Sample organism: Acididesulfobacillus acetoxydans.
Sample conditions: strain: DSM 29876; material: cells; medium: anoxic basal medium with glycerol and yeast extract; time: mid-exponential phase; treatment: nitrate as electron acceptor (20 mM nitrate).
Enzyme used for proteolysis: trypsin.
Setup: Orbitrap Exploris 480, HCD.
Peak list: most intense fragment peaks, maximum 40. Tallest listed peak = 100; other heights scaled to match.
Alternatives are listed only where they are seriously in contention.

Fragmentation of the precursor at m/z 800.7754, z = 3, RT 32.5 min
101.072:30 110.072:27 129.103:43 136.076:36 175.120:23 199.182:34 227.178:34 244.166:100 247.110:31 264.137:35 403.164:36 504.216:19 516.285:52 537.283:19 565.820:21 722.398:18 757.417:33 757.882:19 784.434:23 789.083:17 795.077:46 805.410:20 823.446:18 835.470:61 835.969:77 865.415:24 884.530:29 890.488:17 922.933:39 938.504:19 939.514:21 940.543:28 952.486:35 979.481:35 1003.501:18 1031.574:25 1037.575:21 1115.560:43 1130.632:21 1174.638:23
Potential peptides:
1) QYQTPIPVSVLHVTYAYPVPK, 0.90
Modified residues: none
Theoretical neutral mass: 2399.2889 Da
Mass error: +6.4 ppm
Intensity explained: 47%
Cleavages seen: 6 of 20
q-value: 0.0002
Protein match: Lipoprotein (DEACI_0822, A0A8S0W9P8)
Position in protein: 84-104
Stretches of unproven order: Q1-T4, P5-I6, P7-L11, T14-V19, P20-K21
Fragment matches:
a1 101.072
H immonium 110.072
y1-H2O 129.103
Y immonium 136.076
y2 244.166
a2 264.137
b3-NH3 403.164
b4-NH3 504.216
y15++ 835.470
y15++ M+1 835.969
b16-H2O++ 890.488
y8 938.504
y8 M+1 939.514
y17++ 940.543
y9 1037.575
y10 1174.638
Looks chimeric with: LIVKDFPAM(ox)VIIDSEGNNLYETGKAQYR [z=4] - y1 175.120, b2 227.178, y4 537.283, y6 722.398, y7 823.446, b8 884.530, y8 952.486, y9 1115.560, b10 1130.632